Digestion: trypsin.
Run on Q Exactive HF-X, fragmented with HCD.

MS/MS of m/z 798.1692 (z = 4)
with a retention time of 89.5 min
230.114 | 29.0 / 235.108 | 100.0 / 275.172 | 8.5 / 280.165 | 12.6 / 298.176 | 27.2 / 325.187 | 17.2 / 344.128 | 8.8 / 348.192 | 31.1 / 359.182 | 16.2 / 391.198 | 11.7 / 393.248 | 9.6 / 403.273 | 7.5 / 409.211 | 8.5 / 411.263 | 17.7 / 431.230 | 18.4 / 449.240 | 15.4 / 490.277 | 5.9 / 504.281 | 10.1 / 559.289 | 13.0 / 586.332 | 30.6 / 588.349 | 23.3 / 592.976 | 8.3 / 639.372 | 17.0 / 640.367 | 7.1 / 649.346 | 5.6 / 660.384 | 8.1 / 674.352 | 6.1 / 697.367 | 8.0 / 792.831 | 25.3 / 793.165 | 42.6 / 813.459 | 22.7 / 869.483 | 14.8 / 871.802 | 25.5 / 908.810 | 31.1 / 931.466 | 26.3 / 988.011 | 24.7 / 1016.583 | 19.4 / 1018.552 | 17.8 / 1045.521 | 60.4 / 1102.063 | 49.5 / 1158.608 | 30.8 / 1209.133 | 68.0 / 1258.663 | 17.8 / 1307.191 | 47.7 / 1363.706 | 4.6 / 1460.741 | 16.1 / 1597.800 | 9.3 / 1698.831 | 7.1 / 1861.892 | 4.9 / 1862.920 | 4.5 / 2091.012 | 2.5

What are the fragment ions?
- y2 +QK, 275.172
- y3 +K, 403.273
- y5 +GQ, 588.349
- y9, 1018.552
- y12 +WQQ, 1460.741
- y13 +H, 1597.800
- y15++ +YT, 931.466
- y16++ +I, 988.011
- y17++ +D, 1045.521
- y18++ +L, 1102.063
- y19++ +L, 1158.608
- y20++ +T, 1209.133
- y21++ +V, 1258.663
- y22++ +P, 1307.191
- y22+++, 871.802
- b2 +SF, 235.108
- b3 +L, 348.192
- b4 +T, 449.240
- b6 +QP, 674.352
- y7-NH3, 813.459
- b4-H2O, 431.230
- b5-H2O, 559.289
- int TQ, 230.114
- int PVT-H2O, 280.165
- int PVT, 298.176
- int QPV, 325.187
- int PVTL, 411.263
- int PVTLLD, 639.372

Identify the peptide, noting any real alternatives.
SFLTQPVTLLDIYTHWQQTSELGQKQK (prob. 0.99)